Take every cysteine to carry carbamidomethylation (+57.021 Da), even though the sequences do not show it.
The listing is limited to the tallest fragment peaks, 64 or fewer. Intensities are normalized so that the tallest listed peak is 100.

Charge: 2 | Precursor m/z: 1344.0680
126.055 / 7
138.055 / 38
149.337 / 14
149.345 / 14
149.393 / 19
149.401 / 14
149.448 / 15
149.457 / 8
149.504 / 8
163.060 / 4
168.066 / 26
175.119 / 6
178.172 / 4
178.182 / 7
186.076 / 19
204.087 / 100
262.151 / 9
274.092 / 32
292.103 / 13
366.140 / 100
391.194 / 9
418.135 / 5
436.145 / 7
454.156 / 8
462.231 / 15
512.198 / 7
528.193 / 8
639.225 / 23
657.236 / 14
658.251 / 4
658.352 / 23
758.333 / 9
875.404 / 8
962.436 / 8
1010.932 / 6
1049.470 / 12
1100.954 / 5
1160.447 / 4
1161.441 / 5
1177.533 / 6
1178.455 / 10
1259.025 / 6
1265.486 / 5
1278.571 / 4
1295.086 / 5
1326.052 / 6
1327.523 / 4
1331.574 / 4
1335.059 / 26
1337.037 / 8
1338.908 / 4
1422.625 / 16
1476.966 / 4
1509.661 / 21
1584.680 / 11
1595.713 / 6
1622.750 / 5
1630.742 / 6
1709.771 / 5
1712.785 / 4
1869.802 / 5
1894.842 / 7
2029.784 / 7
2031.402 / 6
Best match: GNSLDSDECSLSSGTQSSGCPVAESR
Confidence: 0.99
Elemental formula: C102H167N33O48S2
Calculated mass: 2686.1083 Da
Precursor error: +4.9 ppm
Matched intensity: 26%
Bond coverage: 16 of 25
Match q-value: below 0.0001
Protein: Rho guanine nucleotide exchange factor TIAM2 (Tiam2, Q6ZPF3)
Protein's organism: Mus musculus
Ions assigned: y1 = 175.12, y2 = 262.15, y3 = 391.19, y4 = 462.23, y6 = 658.35, y8 = 875.40, y9 = 962.44, y10 = 1049.47, y11 = 1177.53, y12 = 1278.57, y14 = 1422.63, y15 = 1509.66, y16 = 1622.75, y17 = 1709.77, y18 = 1869.80, y21++ = 1100.95, b11 = 1178.46, b12 = 1265.49, b20 = 2029.78, b11-H2O = 1160.45, b11-NH3 = 1161.44, prec-H2O++ = 1335.06

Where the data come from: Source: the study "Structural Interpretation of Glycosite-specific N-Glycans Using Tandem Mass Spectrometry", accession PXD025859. Conditions of this sample: organism: Mus musculus; material: brain; treatment: untreated; extract: MAX glycopeptide enrichment. The proteins underwent trypsin digestion. Spectra were recorded on Orbitrap Fusion Lumos using HCD fragmentation.